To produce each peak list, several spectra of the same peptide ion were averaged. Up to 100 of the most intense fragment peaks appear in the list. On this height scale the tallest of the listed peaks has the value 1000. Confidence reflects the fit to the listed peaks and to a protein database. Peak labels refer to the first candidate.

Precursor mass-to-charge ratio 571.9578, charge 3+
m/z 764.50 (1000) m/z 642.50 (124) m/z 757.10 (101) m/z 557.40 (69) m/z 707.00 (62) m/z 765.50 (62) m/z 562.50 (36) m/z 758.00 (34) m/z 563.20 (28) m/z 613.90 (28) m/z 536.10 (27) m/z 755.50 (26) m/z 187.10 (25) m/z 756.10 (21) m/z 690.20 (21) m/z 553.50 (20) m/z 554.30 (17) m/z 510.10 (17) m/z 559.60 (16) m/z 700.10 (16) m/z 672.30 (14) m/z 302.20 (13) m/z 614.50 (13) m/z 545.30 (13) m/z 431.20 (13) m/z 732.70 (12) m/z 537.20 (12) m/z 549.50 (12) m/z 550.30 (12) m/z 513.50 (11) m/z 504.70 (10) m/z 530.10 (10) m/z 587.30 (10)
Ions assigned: 557.40 y10^2, 613.90 y11^2 +I, 642.50 y12^2 +G, 707.00 y13^2 +E, 764.50 y14^2 +D, 187.10 b2 +SV, 755.50 y14-18^2
Leading candidate: SVDEGISNIVIGM[+15.9949]AHR, very high
Mods: oxidation on M13 | Calculated mass: 1712.8516 Da | Bonds covered: 5 of 15 | Source protein: 2-oxoglutarate dehydrogenase, mitochondrial (kgd1, O74378) | Taxon: Schizosaccharomyces pombe | Order not shown by the fragments: S1-V2, S7-R16

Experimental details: The sample originates from Schizosaccharomyces pombe. Fragmentation mode: CID. Fragments were measured at unit resolution, so match them within 0.5 m/z.